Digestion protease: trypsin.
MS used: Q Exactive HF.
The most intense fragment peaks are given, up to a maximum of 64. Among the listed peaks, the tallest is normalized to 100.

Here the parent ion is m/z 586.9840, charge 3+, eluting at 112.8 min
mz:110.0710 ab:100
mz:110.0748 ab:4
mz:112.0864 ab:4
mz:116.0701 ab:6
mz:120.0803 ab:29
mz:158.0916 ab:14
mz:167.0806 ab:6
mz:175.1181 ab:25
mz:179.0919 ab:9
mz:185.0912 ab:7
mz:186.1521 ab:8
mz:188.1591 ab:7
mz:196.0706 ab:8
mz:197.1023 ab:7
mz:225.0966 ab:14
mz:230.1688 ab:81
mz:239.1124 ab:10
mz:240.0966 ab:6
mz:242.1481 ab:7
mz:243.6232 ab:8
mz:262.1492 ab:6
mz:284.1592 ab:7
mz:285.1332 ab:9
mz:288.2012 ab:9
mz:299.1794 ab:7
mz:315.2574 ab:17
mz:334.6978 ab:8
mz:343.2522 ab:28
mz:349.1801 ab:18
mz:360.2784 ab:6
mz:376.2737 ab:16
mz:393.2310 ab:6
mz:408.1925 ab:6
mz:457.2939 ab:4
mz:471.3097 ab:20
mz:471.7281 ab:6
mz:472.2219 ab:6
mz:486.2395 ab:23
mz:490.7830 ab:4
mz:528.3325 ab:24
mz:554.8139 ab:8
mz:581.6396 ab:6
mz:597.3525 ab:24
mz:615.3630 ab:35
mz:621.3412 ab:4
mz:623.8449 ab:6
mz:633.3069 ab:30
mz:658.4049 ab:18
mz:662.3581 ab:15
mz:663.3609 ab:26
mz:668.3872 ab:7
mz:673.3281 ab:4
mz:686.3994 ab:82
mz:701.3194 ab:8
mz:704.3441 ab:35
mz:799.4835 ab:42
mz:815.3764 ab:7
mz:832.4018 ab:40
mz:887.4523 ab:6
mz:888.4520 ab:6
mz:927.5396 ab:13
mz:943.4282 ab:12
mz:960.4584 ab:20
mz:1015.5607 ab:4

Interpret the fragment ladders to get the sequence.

Taking the precursor at m/z 586.9840 with its charge of 3+, we get a neutral mass of 1757.930 Da.

From a start of water plus a proton (19.018), the y ions read from the C-terminal end:
y1 175.1181: +156.1003 = R
y2 262.1492: +87.0311 = S
y3 349.1801: +87.0309 = S
y4 486.2395: +137.0594 = H
y5 633.3069: +147.0674 = F
y6 704.3441: +71.0372 = A
y7 832.4018: +128.0577 = Q
y8 960.4584: +128.0566 = Q
Last y ion to whole peptide (MH+): 798.48 = residues not identified by this step

The b ladder begins at 1.007 (a proton) and is read from the N-terminus:
b1 343.2522: +342.2449 = L/I with the terminal +229.16
b2 471.3097: +128.0575 = Q
b3 528.3325: +57.0228 = G
b4 615.3630: +87.0305 = S
b5 686.3994: +71.0364 = A
b6 799.4835: +113.0841 = L/I
b7 927.5396: +128.0561 = Q

With a calculated mass of 1757.938 Da, [TMT6plex]-LQGSALQQAFHSSR is the matched peptide. The masses do not tell L from I, so that choice is not read from the ladders.

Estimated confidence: almost certain
Assignments:
Imm-H: 110.0710
Imm-R-NH3: 112.0864
Imm-F: 120.0803
y1-NH3: 158.0916
y1: 175.1181
internal HS-CO: 197.1023
internal HS: 225.0966
tag ion: 230.1688
internal LQ: 242.1481
y4^2+: 243.6232
y2: 262.1492
internal FH: 285.1332
a1: 315.2574
b1: 343.2522
y3: 349.1801
y7-NH3^2+: 408.1925
b2: 471.3097
y8-H2O^2+: 471.7281
y8-NH3^2+: 472.2219
y4: 486.2395
b3: 528.3325
b4-H2O: 597.3525
b4: 615.3630
y5: 633.3069
a5: 658.4049
b5-H2O: 668.3872
b5: 686.3994
y6: 704.3441
b6: 799.4835
y7-NH3: 815.3764
y7: 832.4018
b7: 927.5396
y8-NH3: 943.4282
y8: 960.4584